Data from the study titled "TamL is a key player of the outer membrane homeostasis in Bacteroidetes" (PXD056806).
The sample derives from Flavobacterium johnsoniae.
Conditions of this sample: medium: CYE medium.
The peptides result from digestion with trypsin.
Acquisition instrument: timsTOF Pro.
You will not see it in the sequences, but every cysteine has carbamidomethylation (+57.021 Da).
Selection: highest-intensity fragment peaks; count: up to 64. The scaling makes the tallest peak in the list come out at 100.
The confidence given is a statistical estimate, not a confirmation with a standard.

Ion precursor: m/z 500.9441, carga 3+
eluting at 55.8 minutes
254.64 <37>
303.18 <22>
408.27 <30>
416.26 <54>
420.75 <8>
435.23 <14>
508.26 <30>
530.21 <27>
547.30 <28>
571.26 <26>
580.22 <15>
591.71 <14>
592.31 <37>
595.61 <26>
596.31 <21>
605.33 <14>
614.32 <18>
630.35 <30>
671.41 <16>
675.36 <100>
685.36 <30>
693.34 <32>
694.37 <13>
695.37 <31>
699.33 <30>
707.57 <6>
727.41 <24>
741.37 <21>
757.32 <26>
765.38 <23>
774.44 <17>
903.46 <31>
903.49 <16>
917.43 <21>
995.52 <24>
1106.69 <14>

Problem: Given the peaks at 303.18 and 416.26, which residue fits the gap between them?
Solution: With a residue mass of 113.08, leucine or isoleucine (L/I) matches the gap of 113.08.

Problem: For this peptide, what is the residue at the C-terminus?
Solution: That is arginine (R).

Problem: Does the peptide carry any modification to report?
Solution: The answer is no.

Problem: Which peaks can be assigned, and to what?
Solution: 303.18 y2 | 416.26 y3 | 547.30 y4 | 675.36 y6 | 685.36 y12-H2O^2+ | 694.37 y12^2+ | 727.41 b6 | 774.44 y7 | 903.46 y8

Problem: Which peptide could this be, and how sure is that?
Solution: {"IENIKEVAGMIQR": "almost certain, 99%"}

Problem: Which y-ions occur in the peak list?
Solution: y2, y3, y4, y6, y7, y8 and y12.

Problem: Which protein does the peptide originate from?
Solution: Transcription-repair-coupling factor (mfd, A0A1J7CSH5), residues 780 to 792.